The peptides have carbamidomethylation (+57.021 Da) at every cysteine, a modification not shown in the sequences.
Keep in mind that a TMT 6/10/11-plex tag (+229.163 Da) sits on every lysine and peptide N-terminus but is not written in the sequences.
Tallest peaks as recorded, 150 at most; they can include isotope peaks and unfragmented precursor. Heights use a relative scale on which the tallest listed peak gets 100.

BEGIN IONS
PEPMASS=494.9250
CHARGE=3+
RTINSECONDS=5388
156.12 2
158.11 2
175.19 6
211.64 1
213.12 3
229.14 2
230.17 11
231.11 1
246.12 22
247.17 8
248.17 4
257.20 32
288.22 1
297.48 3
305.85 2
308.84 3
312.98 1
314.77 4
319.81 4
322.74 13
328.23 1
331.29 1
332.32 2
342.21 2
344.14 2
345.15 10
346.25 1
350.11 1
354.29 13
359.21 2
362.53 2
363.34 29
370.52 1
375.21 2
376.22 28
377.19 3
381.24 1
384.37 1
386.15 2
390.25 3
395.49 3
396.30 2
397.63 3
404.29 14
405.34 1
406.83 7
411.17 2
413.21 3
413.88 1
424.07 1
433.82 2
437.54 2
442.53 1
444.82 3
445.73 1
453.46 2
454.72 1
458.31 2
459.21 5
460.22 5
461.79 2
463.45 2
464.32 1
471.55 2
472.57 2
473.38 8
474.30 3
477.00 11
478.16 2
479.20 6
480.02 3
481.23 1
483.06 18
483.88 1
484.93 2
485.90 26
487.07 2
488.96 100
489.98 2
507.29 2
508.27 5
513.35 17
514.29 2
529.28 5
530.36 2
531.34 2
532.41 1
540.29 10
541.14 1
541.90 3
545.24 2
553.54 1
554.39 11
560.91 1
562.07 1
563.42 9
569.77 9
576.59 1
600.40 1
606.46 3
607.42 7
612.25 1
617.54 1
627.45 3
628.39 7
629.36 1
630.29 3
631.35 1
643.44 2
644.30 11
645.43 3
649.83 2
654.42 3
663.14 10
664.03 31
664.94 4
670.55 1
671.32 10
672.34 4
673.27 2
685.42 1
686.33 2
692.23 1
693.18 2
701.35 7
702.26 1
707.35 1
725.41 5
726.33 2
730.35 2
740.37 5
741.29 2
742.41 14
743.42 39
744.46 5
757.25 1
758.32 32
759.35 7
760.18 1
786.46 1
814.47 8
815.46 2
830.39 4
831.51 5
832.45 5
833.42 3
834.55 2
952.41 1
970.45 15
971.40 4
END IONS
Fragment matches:
  257.20 y2^2
  345.15 b1
  354.29 y4-18^2
  359.21 y1-17
  363.34 y4^2
  376.22 y1
  377.19 y1 M+1
  477.00 b6-18^2
  485.90 b6^2
  488.96 precursor-18^3
  508.27 b2
  513.35 y2
  514.29 y2 M+1
  554.39 b7^2
  569.77 y7^2
  628.39 y3
  629.36 y3 M+1
  671.32 b3
  672.34 b3 M+1
  725.41 y4
  726.33 y4 M+1
  740.37 b4-18
  741.29 b4-18 M+1
  758.32 b4
  759.35 b4 M+1
  970.45 b6
  971.40 b6 M+1
Assignment: DYYSPDHK, 99%
Mods: only the fixed ones
Precursor mass error: -1.7 ppm
Explained intensity: 45%
Backbone bonds with an ion: 7 of 7
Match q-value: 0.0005
Peptide ends: one end was not made by the enzyme

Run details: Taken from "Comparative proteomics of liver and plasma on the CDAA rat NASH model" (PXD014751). The origin of the sample is Rattus norvegicus. Experimental condition: strain: Han Wistar (RjHan:WI); time: 12 weeks on diet; diet: CDAA and CSAA animals mixed in one TMT plex. Protease for the digest: trypsin. These are CID spectra acquired on Orbitrap Fusion Lumos. Fragment masses are of low resolution, good to about 0.5 m/z.